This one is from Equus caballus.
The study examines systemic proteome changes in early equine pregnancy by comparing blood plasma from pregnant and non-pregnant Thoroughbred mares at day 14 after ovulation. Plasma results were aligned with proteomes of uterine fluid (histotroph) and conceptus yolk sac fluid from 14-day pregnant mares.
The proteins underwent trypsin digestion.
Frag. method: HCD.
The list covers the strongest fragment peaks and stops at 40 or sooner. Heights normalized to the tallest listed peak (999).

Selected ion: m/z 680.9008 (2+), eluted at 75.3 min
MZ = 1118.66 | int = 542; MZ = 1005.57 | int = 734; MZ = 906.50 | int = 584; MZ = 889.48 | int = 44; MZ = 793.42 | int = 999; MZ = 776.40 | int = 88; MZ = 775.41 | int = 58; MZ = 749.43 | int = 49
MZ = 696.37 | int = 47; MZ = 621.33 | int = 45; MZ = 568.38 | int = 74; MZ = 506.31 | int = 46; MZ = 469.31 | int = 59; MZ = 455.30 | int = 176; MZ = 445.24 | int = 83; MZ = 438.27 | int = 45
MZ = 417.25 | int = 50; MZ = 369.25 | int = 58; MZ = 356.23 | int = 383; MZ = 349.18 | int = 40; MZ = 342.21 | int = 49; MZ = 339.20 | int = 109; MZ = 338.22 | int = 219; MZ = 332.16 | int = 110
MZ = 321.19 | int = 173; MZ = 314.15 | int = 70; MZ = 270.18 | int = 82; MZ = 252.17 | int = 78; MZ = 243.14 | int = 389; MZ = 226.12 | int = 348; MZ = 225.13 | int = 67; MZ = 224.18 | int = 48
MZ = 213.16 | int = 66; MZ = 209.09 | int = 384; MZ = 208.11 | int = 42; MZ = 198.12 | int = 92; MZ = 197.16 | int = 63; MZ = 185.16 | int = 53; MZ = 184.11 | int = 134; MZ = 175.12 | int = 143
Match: NKLVLPSFISSR
Est. probability: 99%
Could also be: -
Elemental formula: C62H105N17O17
Calculated mass: 1359.7874 Da
Mass error: -0.3 ppm
Share of listed intensity explained: 78%
Bonds covered: 7 of 11
Neutral mass: 1359.787 Da
Residues the ladder does not order: N1-K2, S7-I9
Fragment annotation:
MZ = 1118.66 | int = 542 | ann = y10; MZ = 1005.57 | int = 734 | ann = y9; MZ = 906.50 | int = 584 | ann = y8; MZ = 889.48 | int = 44 | ann = y8-17; MZ = 793.42 | int = 999 | ann = y7; MZ = 776.40 | int = 88 | ann = y7-17; MZ = 775.41 | int = 58 | ann = y7-18; MZ = 749.43 | int = 49 | ann = n/a
MZ = 696.37 | int = 47 | ann = y6; MZ = 621.33 | int = 45 | ann = n/a; MZ = 568.38 | int = 74 | ann = b5; MZ = 506.31 | int = 46 | ann = n/a; MZ = 469.31 | int = 59 | ann = n/a; MZ = 455.30 | int = 176 | ann = b4; MZ = 445.24 | int = 83 | ann = y4-17; MZ = 438.27 | int = 45 | ann = b4-17
MZ = 417.25 | int = 50 | ann = n/a; MZ = 369.25 | int = 58 | ann = n/a; MZ = 356.23 | int = 383 | ann = b3; MZ = 349.18 | int = 40 | ann = y3; MZ = 342.21 | int = 49 | ann = n/a; MZ = 339.20 | int = 109 | ann = b3-17; MZ = 338.22 | int = 219 | ann = b3-18; MZ = 332.16 | int = 110 | ann = y3-17
MZ = 321.19 | int = 173 | ann = n/a; MZ = 314.15 | int = 70 | ann = n/a; MZ = 270.18 | int = 82 | ann = n/a; MZ = 252.17 | int = 78 | ann = n/a; MZ = 243.14 | int = 389 | ann = b2; MZ = 226.12 | int = 348 | ann = b2-17; MZ = 225.13 | int = 67 | ann = b2-18; MZ = 224.18 | int = 48 | ann = n/a
MZ = 213.16 | int = 66 | ann = internal LV; MZ = 209.09 | int = 384 | ann = n/a; MZ = 208.11 | int = 42 | ann = n/a; MZ = 198.12 | int = 92 | ann = n/a; MZ = 197.16 | int = 63 | ann = n/a; MZ = 185.16 | int = 53 | ann = internal LV-28; MZ = 184.11 | int = 134 | ann = n/a; MZ = 175.12 | int = 143 | ann = y1